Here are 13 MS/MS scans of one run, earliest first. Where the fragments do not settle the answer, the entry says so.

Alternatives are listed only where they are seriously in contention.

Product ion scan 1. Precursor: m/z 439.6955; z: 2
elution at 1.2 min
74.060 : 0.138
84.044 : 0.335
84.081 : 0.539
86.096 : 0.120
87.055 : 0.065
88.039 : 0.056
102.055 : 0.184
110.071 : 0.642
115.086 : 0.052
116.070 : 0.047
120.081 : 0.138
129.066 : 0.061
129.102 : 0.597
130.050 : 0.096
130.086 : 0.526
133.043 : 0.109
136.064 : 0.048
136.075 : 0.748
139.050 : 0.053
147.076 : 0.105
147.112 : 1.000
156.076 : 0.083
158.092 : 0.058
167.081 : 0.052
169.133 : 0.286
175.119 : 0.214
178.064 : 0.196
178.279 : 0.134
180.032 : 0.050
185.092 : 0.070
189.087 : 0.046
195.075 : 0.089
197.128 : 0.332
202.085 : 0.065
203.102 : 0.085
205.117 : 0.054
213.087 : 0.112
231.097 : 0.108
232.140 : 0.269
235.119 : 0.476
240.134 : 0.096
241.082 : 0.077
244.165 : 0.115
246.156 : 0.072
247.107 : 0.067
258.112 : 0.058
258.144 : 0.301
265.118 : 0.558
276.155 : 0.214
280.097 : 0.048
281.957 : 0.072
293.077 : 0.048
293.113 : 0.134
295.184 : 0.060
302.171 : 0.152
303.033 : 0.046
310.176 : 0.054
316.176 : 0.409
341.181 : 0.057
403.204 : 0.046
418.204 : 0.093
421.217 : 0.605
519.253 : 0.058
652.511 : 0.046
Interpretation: EETTADGR, 0.70
Fragment assignments: 84.044 is E-H2O immonium, 232.140 is y2, 175.119 is y1, 102.055 is a1, 74.060 is T immonium, 231.097 is a2, 418.204 is y4, 241.082 is b2-H2O, 158.092 is y1-NH3, 519.253 is y5, 88.039 is D immonium

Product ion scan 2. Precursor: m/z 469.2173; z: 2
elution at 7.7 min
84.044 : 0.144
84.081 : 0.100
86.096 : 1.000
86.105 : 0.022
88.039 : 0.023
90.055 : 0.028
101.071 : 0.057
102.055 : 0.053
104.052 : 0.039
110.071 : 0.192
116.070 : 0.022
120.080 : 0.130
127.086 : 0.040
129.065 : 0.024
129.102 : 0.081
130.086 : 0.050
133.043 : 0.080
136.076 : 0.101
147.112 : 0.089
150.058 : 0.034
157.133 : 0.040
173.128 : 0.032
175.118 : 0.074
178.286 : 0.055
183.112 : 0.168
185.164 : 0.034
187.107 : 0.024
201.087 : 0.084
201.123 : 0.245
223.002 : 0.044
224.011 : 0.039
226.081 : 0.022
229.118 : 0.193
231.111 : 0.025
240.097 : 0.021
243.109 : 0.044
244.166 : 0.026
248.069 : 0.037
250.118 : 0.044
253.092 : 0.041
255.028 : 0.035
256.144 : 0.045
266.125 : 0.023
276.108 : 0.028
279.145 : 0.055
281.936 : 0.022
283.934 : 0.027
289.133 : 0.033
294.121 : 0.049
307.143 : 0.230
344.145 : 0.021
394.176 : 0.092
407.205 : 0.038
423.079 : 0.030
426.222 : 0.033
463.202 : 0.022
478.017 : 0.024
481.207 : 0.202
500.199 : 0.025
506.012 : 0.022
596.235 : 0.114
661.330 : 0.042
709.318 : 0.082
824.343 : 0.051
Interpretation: LDLDSSC[+57.0215]K, 0.99
Fragment assignments: 86.096 is L/I immonium, 201.123 is a2, 307.143 is y2, 481.207 is y4, 229.118 is b2, 596.235 is y5, 84.081 is K-NH3 immonium, 394.176 is y3, 147.112 is y1, 709.318 is y6, 129.102 is y1-H2O, 133.043 is C(cam) immonium, 824.343 is y7, 130.086 is y1-NH3, 248.069 is SC[+57.0215] internal, 289.133 is y2-H2O, 88.039 is D immonium, 344.145 is DLD internal

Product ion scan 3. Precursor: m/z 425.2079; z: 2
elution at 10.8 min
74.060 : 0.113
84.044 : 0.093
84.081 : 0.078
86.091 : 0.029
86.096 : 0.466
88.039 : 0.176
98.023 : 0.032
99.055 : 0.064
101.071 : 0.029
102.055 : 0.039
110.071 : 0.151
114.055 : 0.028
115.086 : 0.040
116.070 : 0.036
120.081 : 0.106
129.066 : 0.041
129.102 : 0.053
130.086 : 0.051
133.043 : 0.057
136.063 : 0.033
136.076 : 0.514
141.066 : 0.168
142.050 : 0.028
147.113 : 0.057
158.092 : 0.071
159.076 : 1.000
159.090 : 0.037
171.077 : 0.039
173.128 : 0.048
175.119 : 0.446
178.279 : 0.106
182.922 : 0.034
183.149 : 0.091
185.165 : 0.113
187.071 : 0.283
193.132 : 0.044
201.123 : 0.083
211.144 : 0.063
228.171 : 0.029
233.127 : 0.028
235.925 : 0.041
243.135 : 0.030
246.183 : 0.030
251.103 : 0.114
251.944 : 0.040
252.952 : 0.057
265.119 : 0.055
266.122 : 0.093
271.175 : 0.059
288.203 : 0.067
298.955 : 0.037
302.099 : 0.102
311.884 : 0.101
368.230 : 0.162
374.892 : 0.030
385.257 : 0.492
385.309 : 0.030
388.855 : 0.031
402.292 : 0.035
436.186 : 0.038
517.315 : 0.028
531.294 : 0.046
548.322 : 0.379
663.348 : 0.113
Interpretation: DADYPLR, 0.98
Fragment assignments: 159.076 is a2, 136.076 is Y immonium, 385.257 is y3, 86.096 is L/I immonium, 175.119 is y1, 548.322 is y4, 187.071 is b2, 88.039 is a1, 368.230 is y3-NH3, 663.348 is y5, 302.099 is b3, 183.149 is PL-CO internal, 158.092 is y1-NH3, 288.203 is y2, 211.144 is PL internal, 271.175 is y2-NH3, 531.294 is y4-NH3

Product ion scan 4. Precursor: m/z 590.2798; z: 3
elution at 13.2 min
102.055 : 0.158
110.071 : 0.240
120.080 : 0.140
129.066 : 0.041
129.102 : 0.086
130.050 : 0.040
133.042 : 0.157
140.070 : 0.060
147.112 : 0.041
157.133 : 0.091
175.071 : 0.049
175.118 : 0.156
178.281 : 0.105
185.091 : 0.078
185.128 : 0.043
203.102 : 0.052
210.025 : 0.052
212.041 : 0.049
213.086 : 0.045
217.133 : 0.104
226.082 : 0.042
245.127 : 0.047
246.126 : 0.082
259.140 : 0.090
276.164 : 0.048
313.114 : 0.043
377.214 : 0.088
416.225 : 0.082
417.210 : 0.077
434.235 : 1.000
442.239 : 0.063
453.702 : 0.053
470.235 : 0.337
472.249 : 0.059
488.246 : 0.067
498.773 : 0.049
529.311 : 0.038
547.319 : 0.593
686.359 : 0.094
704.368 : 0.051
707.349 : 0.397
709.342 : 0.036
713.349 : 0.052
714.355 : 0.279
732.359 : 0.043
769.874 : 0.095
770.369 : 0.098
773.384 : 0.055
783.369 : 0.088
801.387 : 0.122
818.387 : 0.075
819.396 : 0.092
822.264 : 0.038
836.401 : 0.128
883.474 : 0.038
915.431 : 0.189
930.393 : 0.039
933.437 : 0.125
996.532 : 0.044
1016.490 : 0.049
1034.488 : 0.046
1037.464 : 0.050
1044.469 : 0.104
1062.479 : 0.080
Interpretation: ETTRPFSNEC[+57.0215]LGTTR, 0.99
Fragment assignments: 434.235 is y4, 547.319 is y5, 707.349 is y6, 470.235 is b4-H2O, 714.355 is b6-H2O, 915.431 is b8-H2O, 102.055 is a1, 133.042 is C(cam) immonium, 175.118 is y1, 120.080 is F immonium, 836.401 is y7, 933.437 is b8, 801.387 is b7-H2O, 217.133 is PF-CO internal, 1044.469 is b9-H2O, 769.874 is y13++, 819.396 is b7, 259.140 is y2-NH3, 377.214 is y3, 416.225 is y4-H2O, 1062.479 is b9, 417.210 is y4-NH3, 818.387 is y7-H2O, 488.246 is b4, 203.102 is a2, 704.368 is a6, 1037.464 is y9, 276.164 is y2, 245.127 is PF internal, 1034.488 is a9, 213.086 is b2-H2O, 732.359 is b6, 529.311 is y5-H2O

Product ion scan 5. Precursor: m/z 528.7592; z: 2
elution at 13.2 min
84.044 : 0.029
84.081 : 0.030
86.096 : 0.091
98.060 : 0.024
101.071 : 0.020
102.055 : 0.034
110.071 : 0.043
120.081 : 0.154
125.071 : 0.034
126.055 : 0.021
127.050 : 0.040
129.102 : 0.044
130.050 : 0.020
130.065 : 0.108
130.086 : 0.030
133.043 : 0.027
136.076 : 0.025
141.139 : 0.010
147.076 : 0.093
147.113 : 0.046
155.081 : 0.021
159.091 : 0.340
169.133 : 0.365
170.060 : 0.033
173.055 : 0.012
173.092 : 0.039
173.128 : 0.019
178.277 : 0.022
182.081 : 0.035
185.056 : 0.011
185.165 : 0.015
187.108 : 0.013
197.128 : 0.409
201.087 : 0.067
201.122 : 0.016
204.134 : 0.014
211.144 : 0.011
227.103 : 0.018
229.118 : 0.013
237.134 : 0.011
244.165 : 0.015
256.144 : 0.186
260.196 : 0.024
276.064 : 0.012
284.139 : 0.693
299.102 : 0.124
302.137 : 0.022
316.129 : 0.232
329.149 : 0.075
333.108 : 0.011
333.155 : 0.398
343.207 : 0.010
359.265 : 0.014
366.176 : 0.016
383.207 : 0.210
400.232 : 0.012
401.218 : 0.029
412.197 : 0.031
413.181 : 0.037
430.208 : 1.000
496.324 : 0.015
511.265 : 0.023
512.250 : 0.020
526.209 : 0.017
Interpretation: GDC[+57.0215]DIHVLK, 0.55
Fragment assignments: 86.096 is L/I immonium, 147.113 is y1, 129.102 is y1-H2O, 110.071 is H immonium, 130.086 is y1-NH3, 84.081 is K-NH3 immonium, 133.043 is C(cam) immonium, 260.196 is y2, 496.324 is y4, 359.265 is y3, 173.055 is b2

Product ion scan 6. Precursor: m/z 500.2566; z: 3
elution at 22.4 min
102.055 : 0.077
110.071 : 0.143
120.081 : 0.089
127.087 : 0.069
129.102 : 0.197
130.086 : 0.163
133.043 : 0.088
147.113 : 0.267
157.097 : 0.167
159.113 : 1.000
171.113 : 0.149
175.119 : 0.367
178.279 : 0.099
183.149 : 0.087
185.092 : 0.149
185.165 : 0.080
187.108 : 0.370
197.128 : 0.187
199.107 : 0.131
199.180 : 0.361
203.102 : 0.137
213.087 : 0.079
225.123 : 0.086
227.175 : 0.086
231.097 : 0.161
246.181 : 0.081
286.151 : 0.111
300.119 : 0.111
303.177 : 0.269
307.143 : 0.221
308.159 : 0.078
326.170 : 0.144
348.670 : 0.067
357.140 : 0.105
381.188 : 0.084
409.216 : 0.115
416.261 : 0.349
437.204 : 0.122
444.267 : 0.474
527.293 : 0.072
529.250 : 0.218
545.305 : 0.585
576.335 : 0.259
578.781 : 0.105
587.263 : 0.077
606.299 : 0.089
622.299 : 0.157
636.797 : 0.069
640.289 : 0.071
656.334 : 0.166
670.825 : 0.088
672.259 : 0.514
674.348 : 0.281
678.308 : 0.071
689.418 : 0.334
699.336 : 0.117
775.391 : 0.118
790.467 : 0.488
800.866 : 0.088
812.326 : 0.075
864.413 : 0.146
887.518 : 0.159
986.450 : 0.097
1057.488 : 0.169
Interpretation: IIVDGHSVEELC[+57.0215]K, 0.90
Fragment assignments: 199.180 is a2, 147.113 is y1, 307.143 is y2, 129.102 is y1-H2O, 130.086 is y1-NH3, 864.413 is y7, 110.071 is H immonium, 133.043 is C(cam) immonium, 227.175 is b2, 587.263 is y10++, 102.055 is E immonium, 678.308 is y5, 636.797 is y11++

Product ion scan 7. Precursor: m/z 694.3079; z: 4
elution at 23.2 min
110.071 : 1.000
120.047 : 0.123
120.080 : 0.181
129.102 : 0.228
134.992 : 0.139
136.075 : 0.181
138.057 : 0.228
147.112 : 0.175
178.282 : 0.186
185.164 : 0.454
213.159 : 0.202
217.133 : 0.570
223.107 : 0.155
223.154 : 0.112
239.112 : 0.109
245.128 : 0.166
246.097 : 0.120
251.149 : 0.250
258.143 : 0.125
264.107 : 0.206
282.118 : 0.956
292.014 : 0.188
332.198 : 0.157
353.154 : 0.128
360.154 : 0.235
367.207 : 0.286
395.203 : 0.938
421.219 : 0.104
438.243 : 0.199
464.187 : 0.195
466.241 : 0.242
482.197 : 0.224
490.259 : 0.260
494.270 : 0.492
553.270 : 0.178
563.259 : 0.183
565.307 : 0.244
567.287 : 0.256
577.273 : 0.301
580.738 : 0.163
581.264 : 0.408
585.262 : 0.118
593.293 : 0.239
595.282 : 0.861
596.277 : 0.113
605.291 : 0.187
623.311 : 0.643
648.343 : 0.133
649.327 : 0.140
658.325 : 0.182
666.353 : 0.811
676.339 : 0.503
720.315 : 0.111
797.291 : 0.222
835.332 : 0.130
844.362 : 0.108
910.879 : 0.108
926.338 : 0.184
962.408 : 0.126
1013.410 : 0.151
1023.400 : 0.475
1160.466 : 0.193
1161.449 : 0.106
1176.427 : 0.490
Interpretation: PFDAATLHTSTAMAAQHGMDDDGTGQK, 0.90
Fragment assignments: 110.071 is H immonium, 217.133 is a2, 1023.400 is y10, 490.259 is y5, 360.154 is b3, 129.102 is y1-H2O, 1160.466 is y11, 605.291 is y6, 120.080 is F immonium, 147.112 is y1, 245.128 is b2, 580.738 is y11++, 332.198 is y3, 835.332 is y8, 258.143 is y2-NH3, 585.262 is b6-H2O, 720.315 is y7, 910.879 is y18++

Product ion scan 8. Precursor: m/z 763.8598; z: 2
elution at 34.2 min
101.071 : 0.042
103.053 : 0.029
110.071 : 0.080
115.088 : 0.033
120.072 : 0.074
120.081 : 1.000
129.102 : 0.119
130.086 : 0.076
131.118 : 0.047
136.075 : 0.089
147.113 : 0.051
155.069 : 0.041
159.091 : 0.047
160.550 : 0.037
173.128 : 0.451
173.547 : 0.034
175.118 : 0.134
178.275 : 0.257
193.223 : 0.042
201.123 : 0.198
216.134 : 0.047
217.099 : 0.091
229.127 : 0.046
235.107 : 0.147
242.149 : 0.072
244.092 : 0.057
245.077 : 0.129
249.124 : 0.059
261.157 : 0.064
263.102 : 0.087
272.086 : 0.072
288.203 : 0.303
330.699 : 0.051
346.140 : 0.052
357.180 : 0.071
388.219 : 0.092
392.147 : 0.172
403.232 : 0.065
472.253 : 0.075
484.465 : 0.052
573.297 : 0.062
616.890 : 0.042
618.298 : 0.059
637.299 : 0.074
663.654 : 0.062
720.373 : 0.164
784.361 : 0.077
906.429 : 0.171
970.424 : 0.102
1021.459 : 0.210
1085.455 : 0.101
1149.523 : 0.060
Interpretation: SLLQDGEFSM[+15.9949]DLR, 0.99
Fragment assignments: 120.081 is F immonium, 173.128 is a2, 288.203 is y2, 1021.459 is y9-CH4SO, 201.123 is b2, 906.429 is y8-CH4SO, 235.107 is FS internal, 175.118 is y1, 970.424 is y8, 1085.455 is y9, 217.099 is FS-H2O internal, 784.361 is y6, 637.299 is y5, 242.149 is LQ internal, 403.232 is y3, 573.297 is y5-CH4SO, 1149.523 is y10-CH4SO, 244.092 is QD internal, 101.071 is Q immonium

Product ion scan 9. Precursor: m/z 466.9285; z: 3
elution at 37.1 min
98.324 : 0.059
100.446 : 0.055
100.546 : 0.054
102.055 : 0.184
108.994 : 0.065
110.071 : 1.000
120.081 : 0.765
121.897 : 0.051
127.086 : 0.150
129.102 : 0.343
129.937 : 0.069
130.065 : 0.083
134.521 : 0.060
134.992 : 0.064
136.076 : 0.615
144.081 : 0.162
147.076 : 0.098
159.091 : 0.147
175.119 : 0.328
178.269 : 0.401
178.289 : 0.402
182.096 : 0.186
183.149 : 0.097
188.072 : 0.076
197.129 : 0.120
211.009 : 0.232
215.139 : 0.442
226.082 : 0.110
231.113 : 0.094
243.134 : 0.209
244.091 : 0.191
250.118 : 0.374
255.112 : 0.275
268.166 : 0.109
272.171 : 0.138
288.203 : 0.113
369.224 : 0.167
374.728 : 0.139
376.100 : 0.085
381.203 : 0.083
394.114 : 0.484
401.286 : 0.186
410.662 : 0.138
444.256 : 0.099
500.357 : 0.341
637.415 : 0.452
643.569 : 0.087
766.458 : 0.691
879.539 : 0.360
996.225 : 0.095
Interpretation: LENYIEHVLLR, 0.99
Fragment assignments: 110.071 is H immonium, 766.458 is y6, 136.076 is Y immonium, 637.415 is y5, 215.139 is a2, 879.539 is y7, 500.357 is y4, 175.119 is y1, 243.134 is b2, 244.091 is EN internal, 401.286 is y3, 102.055 is E immonium, 374.728 is y6-H2O++, 288.203 is y2, 226.082 is EN-H2O internal

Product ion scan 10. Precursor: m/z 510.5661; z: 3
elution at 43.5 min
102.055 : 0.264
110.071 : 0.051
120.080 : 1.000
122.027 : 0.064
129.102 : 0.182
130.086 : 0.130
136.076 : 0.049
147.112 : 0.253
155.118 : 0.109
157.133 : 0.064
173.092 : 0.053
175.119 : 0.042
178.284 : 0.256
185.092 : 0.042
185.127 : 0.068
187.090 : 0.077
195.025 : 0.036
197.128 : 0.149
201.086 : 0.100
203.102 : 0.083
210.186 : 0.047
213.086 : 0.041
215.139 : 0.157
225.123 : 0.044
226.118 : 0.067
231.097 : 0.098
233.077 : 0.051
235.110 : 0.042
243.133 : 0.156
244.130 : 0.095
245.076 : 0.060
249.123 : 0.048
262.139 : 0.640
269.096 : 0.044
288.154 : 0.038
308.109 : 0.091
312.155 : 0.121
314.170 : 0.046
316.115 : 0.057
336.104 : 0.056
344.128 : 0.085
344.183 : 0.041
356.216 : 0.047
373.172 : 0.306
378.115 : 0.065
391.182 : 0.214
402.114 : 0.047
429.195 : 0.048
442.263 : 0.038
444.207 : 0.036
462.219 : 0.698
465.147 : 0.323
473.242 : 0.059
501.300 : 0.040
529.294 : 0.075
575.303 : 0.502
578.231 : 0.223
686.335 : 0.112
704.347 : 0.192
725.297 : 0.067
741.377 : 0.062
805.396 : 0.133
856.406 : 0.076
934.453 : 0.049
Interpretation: C[+119.0041]LELFTELAEDK, 0.85
Fragment assignments: 120.080 is F immonium, 462.219 is y4, 262.139 is y2, 575.303 is y5, 465.147 is b3, 373.172 is y3-H2O, 102.055 is E immonium, 147.112 is y1, 578.231 is b4, 391.182 is y3, 704.347 is y6, 129.102 is y1-H2O, 215.139 is LE-CO internal, 243.133 is LE internal, 805.396 is y7, 130.086 is y1-NH3, 686.335 is y6-H2O, 201.086 is AE internal, 231.097 is TE internal, 244.130 is y2-H2O, 308.109 is a2, 203.102 is TE-CO internal, 187.090 is y3-H2O++, 185.127 is LA internal, 725.297 is b5, 157.133 is LA-CO internal, 245.076 is ED internal, 316.115 is AED internal, 336.104 is b2, 173.092 is AE-CO internal, 934.453 is y8-H2O, 429.195 is LAED internal, 249.123 is FT internal, 356.216 is LEL internal, 314.170 is ELA internal, 225.123 is LE-H2O internal, 213.086 is TE-H2O internal, 344.183 is TEL internal, 288.154 is y5++, 195.025 is a1, 444.207 is y4-H2O

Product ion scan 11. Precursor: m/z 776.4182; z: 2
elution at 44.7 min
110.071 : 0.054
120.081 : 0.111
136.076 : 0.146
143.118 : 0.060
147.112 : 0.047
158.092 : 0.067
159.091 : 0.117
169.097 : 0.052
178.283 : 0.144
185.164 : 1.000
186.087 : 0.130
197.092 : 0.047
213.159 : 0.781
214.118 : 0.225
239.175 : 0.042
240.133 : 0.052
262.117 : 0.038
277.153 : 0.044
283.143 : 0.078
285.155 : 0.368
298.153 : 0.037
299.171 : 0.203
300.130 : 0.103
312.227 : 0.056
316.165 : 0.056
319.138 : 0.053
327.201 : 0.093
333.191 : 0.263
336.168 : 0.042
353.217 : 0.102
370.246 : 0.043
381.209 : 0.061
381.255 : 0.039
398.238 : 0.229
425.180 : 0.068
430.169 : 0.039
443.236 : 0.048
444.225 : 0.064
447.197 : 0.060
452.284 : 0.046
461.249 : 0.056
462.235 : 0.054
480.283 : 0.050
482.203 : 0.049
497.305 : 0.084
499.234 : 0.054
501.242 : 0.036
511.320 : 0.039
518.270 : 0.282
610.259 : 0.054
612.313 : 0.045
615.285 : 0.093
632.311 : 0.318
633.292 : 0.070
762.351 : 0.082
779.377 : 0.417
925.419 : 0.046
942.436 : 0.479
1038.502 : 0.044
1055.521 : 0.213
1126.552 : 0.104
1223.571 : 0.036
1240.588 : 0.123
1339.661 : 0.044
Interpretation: VLVNALYFNGQWK, 0.99
Fragment assignments: 185.164 is a2, 213.159 is b2, 942.436 is y7, 779.377 is y6, 285.155 is VNA internal, 632.311 is y5, 518.270 is y4, 333.191 is y2, 398.238 is LVNA internal, 214.118 is VN internal, 1055.521 is y8, 299.171 is NAL internal, 136.076 is Y immonium, 186.087 is NA internal, 1240.588 is y10, 159.091 is W immonium, 120.081 is F immonium, 1126.552 is y9, 300.130 is NGQ internal, 327.201 is LVN internal, 615.285 is y5-NH3, 497.305 is b5, 762.351 is y6-NH3, 425.180 is YFN internal, 158.092 is NA-CO internal, 444.225 is y3-NH3, 447.197 is FNGQ internal, 312.227 is b3, 461.249 is y3, 316.165 is y2-NH3, 462.235 is NALY internal, 319.138 is FNG internal, 480.283 is b5-NH3, 482.203 is YFNG internal, 443.236 is y3-H2O, 147.112 is y1, 925.419 is y7-NH3, 1038.502 is y8-NH3, 1339.661 is y11, 277.153 is LY internal, 262.117 is FN internal, 501.242 is y4-NH3, 1223.571 is y10-NH3

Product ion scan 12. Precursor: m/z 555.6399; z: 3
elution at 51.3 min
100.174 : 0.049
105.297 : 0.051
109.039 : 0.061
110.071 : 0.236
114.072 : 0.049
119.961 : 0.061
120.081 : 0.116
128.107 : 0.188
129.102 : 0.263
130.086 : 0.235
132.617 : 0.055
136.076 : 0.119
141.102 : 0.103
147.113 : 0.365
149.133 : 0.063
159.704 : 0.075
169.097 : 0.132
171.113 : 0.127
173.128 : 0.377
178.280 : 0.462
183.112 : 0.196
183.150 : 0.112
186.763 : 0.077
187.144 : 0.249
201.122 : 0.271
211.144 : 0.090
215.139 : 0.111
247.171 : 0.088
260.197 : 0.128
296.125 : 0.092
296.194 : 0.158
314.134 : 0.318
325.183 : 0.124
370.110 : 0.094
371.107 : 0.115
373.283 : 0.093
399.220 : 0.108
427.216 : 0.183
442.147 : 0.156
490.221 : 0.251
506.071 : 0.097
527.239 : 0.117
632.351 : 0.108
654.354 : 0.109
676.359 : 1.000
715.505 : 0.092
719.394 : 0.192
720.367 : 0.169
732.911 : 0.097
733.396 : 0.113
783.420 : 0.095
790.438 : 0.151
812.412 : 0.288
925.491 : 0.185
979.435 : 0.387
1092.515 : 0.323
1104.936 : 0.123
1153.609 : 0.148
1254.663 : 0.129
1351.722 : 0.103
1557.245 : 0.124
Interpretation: VTIPTDLIASSGDIIK + a sodium ion in place of a proton (+21.982 Da) (site open), 0.90
Fragment assignments: 676.359 is y13++, 173.128 is a2, 147.113 is y1, 314.134 is PTD internal, 812.412 is y8, 201.122 is b2, 129.102 is y1-H2O, 187.144 is y3++, 130.086 is y1-NH3, 183.112 is b2-H2O, 925.491 is y9, 427.216 is IPTD internal, 296.194 is b3-H2O, 1153.609 is y11, 1254.663 is y12, 260.197 is y2, 183.150 is IP-CO internal, 215.139 is TI internal, 654.354 is y6, 1351.722 is y13, 732.911 is y14++, 783.420 is y15++, 373.283 is y3, 296.125 is PTD-H2O internal, 211.144 is IP internal

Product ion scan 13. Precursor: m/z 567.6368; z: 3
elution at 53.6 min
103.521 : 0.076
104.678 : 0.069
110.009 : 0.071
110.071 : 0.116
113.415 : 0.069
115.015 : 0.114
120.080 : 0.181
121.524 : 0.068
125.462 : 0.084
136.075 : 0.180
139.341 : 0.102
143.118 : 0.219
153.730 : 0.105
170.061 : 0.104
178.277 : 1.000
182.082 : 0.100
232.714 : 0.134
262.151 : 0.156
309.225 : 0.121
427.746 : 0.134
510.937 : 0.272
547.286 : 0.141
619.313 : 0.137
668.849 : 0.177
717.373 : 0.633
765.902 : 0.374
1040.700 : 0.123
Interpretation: GLPPVDFVPPIGVESR and a sodium ion in place of a proton (+21.982 Da), position not fixed by the fragments, 0.40
Fragment assignments: 717.373 is y13++, 765.902 is y14++, 510.937 is y14+++, 143.118 is a2, 120.080 is F immonium, 668.849 is y12++, 262.151 is y2, 547.286 is y5, 619.313 is y11++, 427.746 is y8++

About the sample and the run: Sample organism: Homo sapiens. The study asks how leader and follower cell subpopulations, isolated from a collectively invading cancer cell population by image-guided selection (SaGA), communicate during cooperative invasion. Conditioned media from the two subpopulations were compared by label-free proteomics to define differences in their secreted proteins. Proteins were subjected to digestion with trypsin. Setup: Thermo Orbitrap Fusion Lumos Tribrid, HCD.